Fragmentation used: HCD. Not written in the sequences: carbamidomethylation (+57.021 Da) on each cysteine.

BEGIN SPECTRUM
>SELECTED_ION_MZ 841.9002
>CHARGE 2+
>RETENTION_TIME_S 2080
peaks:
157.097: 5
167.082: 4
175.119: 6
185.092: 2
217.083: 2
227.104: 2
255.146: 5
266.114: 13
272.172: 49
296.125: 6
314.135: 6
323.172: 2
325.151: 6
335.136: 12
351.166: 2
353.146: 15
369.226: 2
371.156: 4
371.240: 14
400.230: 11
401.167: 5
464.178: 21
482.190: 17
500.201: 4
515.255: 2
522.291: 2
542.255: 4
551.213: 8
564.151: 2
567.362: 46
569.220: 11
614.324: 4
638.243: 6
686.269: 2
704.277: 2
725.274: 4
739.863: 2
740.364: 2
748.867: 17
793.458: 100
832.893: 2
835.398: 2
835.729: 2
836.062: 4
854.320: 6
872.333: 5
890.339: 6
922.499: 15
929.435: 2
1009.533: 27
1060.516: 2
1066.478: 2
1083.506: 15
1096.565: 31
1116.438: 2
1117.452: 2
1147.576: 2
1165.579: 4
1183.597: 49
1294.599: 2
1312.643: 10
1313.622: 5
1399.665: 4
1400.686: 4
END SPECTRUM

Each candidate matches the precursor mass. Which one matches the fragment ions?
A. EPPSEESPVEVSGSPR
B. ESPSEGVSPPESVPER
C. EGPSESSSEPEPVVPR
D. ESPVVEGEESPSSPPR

Option C: EGPSESSSEPEPVVPR.

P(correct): 99%
Peak assignments: y1 at 175.119, y2 at 272.172, y3 at 371.240, y5 at 567.362, y7 at 793.458, y8 at 922.499, y9 at 1009.533, y10 at 1096.565, y11 at 1183.597, y12 at 1312.643, y13 at 1399.665, y14++ at 748.867, b4 at 371.156, b5 at 500.201, b9 at 890.339, b11 at 1116.438, y2-NH3 at 255.146, y11-H2O at 1165.579, y14-H2O++ at 739.863, b3-H2O at 266.114, b4-H2O at 353.146, b5-H2O at 482.190, b6-H2O at 569.220, b9-H2O at 872.333, prec-H2O++ at 832.893, internal-PS-CO at 157.097, internal-PS-H2O at 167.082, internal-PS at 185.092, internal-SE at 217.083, internal-EP at 227.104, internal-PSE-H2O at 296.125, internal-PSE at 314.135, internal-PSES at 401.167, internal-PEPVV at 522.291, y14-H2O++ isotope at 740.364